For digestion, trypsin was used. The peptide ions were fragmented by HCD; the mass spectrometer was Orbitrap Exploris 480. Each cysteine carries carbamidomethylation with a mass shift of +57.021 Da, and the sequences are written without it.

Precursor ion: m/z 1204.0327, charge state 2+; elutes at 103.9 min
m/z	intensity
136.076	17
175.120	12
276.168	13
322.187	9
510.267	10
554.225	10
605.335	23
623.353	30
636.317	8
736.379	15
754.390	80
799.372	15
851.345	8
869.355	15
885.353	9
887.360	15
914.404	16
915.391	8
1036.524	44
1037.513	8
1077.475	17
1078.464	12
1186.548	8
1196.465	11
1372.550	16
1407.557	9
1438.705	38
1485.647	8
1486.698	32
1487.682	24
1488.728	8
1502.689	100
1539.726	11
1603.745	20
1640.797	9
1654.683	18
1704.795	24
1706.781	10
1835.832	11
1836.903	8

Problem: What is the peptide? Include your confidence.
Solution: FSYSSMTTPSQLYDYNM[Oxidation]VTR - confident

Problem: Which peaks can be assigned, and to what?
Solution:
m/z 175.120: y1
m/z 276.168: y2
m/z 636.317: y5
m/z 799.372: y6
m/z 914.404: y7
m/z 1077.475: y8
m/z 1502.689: y12
m/z 1603.745: y13
m/z 1704.795: y14
m/z 1835.832: y15
m/z 1438.705: y12-CH4SO
m/z 1485.647: y12-NH3
m/z 1640.797: y14-CH4SO
m/z 1078.464: y18-NH3²⁺
m/z 554.225: b5-H2O
m/z 887.360: b8-H2O
m/z 136.076: Y immonium

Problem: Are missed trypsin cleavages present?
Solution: Zero.